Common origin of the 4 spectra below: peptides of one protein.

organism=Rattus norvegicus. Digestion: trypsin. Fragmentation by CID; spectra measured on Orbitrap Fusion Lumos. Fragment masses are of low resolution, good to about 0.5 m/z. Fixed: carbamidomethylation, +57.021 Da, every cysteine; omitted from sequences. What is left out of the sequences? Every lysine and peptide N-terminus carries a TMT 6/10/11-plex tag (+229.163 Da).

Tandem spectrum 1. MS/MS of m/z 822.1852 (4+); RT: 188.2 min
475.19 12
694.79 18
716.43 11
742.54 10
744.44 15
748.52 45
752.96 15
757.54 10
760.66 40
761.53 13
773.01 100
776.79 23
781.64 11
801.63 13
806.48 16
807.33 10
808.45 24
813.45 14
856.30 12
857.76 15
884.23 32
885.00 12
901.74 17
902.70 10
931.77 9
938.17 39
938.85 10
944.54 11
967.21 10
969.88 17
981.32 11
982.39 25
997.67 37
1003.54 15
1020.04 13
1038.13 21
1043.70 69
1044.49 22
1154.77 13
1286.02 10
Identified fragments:
* 475.19 = y4
* 716.43 = b4
* 742.54 = y10++
* 760.66 = b9++
* 781.64 = y16+++
* 813.45 = b5
* 857.76 = y18+++
* 884.23 = y13++
* 938.17 = b18+++
* 944.54 = b6
* 997.67 = b7-H2O
* 1038.13 = b21+++
* 1286.02 = y18++
Interpretation: IIEMPMAFKPGEEFYPKDENGR (near certain, 99%)

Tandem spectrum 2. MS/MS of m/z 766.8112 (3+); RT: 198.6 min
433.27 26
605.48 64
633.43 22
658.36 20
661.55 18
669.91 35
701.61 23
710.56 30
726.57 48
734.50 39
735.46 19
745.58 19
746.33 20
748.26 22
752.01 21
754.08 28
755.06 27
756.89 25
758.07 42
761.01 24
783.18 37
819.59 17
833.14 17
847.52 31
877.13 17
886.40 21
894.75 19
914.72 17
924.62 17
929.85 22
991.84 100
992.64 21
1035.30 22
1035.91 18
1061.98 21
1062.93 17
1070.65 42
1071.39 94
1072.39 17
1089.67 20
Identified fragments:
* 433.27 = y2
* 605.48 = b7++
* 633.43 = y4
* 669.91 = b8++
* 726.57 = b9++
* 734.50 = y5
* 735.46 = y5 13C
* 761.01 = precursor-H2O+++
* 783.18 = b10++
* 847.52 = y6
* 877.13 = b12++
* 894.75 = y12++
* 924.62 = b13-H2O++
* 991.84 = y14++
* 1089.67 = y8
Interpretation: SPPLLKDELLTSLGK (near certain, 99%)

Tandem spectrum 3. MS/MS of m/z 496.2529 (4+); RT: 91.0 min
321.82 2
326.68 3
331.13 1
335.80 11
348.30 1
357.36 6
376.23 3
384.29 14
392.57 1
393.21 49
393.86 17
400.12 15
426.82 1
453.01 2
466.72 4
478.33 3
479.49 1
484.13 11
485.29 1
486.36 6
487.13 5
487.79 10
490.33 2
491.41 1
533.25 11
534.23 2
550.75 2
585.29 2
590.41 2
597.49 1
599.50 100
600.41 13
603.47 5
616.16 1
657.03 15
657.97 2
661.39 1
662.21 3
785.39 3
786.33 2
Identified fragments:
* 335.80 = b4++
* 384.29 = b5-H2O++
* 393.21 = b5++
* 484.13 = y12+++
* 486.36 = y8++
* 533.25 = b3
* 534.23 = b3 13C
* 550.75 = y9++
* 585.29 = y5
* 590.41 = y10-H2O++
* 599.50 = y10++
* 657.03 = y11++
* 785.39 = b5
* 786.33 = b5 13C
Interpretation: STDHDPEMVRPALER (near certain, 99%)

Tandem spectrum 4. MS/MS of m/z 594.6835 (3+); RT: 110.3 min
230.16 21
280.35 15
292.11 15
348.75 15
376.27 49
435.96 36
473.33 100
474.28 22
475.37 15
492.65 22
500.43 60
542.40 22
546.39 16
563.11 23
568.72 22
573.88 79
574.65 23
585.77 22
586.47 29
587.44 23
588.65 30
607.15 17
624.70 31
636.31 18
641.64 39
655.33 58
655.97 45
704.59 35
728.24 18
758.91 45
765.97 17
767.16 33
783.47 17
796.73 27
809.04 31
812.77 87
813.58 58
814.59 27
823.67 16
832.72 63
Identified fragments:
* 376.27 = y1
* 435.96 = b4++
* 473.33 = y2
* 474.28 = y2 13C
* 500.43 = b5++
* 573.88 = b6++
* 588.65 = precursor-H2O+++
* 636.31 = y3
* 655.33 = b7++
* 783.47 = y4
Interpretation: KPGEEFYPK (near certain, 99%)

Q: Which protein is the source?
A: Aldo-keto reductase family 1 member D1 (Akr1d1, P31210).

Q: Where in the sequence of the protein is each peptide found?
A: STDHDPEMVRPALER (89-103), IIEMPMAFKPGEEFYPKDENGR (117-138), KPGEEFYPK (125-133), SPPLLKDELLTSLGK (235-249).

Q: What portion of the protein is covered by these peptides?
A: Coverage = 52/326 residues = 16%.